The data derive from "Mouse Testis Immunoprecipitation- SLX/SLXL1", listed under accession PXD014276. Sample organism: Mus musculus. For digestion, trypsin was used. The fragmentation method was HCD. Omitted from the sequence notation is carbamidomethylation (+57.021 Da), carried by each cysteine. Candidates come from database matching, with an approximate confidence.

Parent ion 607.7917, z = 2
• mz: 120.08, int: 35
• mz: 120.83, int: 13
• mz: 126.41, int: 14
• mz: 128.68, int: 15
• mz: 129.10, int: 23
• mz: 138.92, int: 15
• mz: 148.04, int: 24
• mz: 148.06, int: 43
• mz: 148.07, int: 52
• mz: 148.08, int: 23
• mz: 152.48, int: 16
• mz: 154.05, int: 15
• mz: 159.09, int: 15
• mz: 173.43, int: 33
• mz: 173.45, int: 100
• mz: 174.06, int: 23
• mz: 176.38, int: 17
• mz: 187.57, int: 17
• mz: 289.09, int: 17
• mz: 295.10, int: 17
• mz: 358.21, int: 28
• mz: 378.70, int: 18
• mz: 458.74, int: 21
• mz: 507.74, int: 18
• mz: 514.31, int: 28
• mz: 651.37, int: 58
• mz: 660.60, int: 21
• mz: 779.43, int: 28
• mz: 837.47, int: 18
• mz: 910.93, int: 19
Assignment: [Acetyl]-MDFQHRPGGK
Certainty: 0.99
Modified residues: acetylation on the N-terminus
Elemental formula: C52H79N17O15S
Precursor error: +2.2 ppm
Explained intensity: 31%
Backbone bonds with an ion: 6 of 9
Protein: Splicing factor 3A subunit 2 (Sf3a2, Q62203)
Precursor neutral mass: 1213.569 Da
Peak identities: y6 at 651.37; imm F at 120.08; y4 at 358.21; y5 at 514.31; y7 at 779.43; b1 at 174.06; y1-H2O at 129.10; b2 at 289.09